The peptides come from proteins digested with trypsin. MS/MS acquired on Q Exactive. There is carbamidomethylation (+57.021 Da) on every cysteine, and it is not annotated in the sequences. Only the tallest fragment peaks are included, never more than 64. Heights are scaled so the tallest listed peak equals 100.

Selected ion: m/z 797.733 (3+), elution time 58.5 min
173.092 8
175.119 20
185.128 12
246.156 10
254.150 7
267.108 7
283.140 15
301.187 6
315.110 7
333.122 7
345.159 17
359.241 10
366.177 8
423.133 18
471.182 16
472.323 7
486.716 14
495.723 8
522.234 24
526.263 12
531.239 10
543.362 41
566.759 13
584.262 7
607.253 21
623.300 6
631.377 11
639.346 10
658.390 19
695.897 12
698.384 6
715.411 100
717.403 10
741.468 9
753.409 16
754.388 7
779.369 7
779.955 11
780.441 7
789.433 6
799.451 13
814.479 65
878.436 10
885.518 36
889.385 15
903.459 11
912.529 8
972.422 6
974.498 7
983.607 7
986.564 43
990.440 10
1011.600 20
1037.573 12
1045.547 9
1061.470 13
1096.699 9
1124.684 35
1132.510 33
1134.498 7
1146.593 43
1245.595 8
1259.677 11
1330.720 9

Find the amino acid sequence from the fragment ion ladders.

Taking the precursor at m/z 797.733 with its charge of 3+, we get a neutral mass of 2390.177 Da.

From the C-terminus, the y series, with water plus one proton (19.018) as its origin:
y1 175.119: +156.101 = R
y2 246.156: +71.037 = A
y3 359.241: +113.085 = L/I
y4 472.323: +113.082 = L/I
y5 543.362: +71.039 = A
y6 658.390: +115.028 = D
y7 715.411: +57.021 = G
y8 814.479: +99.068 = V
y9 885.518: +71.039 = A
y10 986.564: +101.046 = T
y11 1146.593: +160.029 = C(+57.02)
y12 1259.677: +113.084 = L/I
y13 1330.720: +71.043 = A
MH+ exceeds the last y ion by 1060.46, corresponding to an open gap

With a proton (1.007) as the starting point, the b ladder from the N-terminus reads:
b2 185.128: +184.121 = a gap consistent with A + L/I
b3 345.159: +160.031 = C(+57.02)
b5 607.253: +262.094 = a gap consistent with D + F, or M + M
b ion 889.385: +282.132 = an open gap
b ion 990.440: +101.055 = T
b ion 1061.470: +71.030 = A
b ion 1132.510: +71.040 = A
b ion 1245.595: +113.085 = L/I

Result: [gap 184.121]C[gap 262.094][gap 282.132]TAALCTAVGDALLAR, incomplete where a mass is shown. L stands for leucine or isoleucine, which have the same mass.

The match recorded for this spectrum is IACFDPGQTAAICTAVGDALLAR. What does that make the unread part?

The gap of 184.121 is IA, calculated 184.121.
The gap of 262.094 is FD, calculated 262.095.
The gap of 282.132 is PGQ, calculated 282.133.
Peptide mass: 2390.172 Da (calculated).

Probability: 99%
Assigned peaks: y(7) (715.411); y(8) (814.479); y(10) (986.564); y(11) (1146.593); y(5) (543.362); y(9) (885.518); b(11) (1132.510); b(5) (607.253); y(1) (175.119); y(6) (658.390); internal CFD (423.133); b(3) (345.159); b(8) (889.385); internal PGQ (283.140); b(10) (1061.470); b(2) (185.128); internal PGQTAA (526.263); y(12) (1259.677); y(2) (246.156); y(3) (359.241); b(9) (990.440); y(13) (1330.720); b(12) (1245.595); internal TA (173.092); internal CTA-H2O (315.110); y(4) (472.323); internal CTA (333.122); y(7)-NH3 (698.384); b(9)-H2O (972.422)